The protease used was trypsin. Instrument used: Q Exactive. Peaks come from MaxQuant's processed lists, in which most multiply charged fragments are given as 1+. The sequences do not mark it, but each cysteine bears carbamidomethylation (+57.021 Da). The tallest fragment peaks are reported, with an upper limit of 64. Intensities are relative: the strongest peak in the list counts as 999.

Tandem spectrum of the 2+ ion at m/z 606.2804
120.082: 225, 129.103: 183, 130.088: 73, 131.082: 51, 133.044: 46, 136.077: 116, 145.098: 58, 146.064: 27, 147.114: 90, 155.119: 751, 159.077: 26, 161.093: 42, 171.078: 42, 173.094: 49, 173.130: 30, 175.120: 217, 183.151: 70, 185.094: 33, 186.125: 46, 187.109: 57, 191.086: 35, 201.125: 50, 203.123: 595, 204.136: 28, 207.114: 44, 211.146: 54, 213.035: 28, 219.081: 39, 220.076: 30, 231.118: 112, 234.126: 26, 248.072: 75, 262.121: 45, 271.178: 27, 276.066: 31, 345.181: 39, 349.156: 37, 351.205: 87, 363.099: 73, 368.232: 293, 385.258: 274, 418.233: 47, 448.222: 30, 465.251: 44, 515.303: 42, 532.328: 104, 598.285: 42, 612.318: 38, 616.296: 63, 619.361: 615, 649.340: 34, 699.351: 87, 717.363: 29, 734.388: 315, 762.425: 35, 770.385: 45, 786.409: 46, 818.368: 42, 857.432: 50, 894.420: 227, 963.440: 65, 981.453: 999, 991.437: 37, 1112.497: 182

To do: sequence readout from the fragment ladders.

The precursor at m/z 606.2804, charge 2+, has a neutral mass of 1210.546 Da.

The y ladder begins at 19.018 (water plus a proton) and is read from the C-terminus:
y1 175.120: +156.102 = R
y3 385.258: +210.138 = perhaps L/I + P (order unknown)
y4 532.328: +147.070 = F
y5 619.361: +87.033 = S
y6 734.388: +115.027 = D
y7 894.420: +160.032 = C(+57.02)
y8 981.453: +87.033 = S
y9 1112.497: +131.044 = M
Gap from the last y ion to MH+: 99.06 = V

Reading, N- to C-terminus: VMSCDSF{210.138}R (unresolved stretches are given as masses).

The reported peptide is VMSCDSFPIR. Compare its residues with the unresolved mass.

- PI: calculated 210.137, observed 210.138
Its calculated mass is 1210.547 Da, and the precursor gives 1210.546.

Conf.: confident
Fragment assignments: 981.453 y8+, 619.361 y5+, 203.123 a2+, 734.388 y6+, 368.232 y3-NH3+, 385.258 y3+, 894.420 y7+, 120.082 imm(F), 175.120 y1+, 1112.497 y9+, 231.118 b2+, 532.328 y4+, 248.072 internal SC, 363.099 internal SCD, 183.151 internal PI-CO, 963.440 y8-H2O+, 211.146 internal PI, 133.044 imm(C(cam)), 515.303 y4-NH3+, 219.081 internal MS, 191.086 internal MS-CO, 276.066 internal CD, 220.076 internal SC-CO, 717.363 y6-NH3+, 271.178 y2-NH3+